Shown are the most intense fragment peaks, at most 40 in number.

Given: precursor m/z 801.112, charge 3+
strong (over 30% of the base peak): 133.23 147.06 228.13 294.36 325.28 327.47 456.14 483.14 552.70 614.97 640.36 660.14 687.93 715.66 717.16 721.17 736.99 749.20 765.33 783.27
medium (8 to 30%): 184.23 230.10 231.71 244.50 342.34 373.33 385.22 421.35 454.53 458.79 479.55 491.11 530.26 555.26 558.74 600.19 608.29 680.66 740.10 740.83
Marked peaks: none made
Candidate peptides: no confident match

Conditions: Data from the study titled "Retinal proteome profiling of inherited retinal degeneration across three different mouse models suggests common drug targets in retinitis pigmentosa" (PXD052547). The sample is from Mus musculus. Cleaved with trypsin. How were the spectra acquired? On Orbitrap Fusion Lumos, using HCD. The fragment scans are low resolution (about ±0.5 m/z).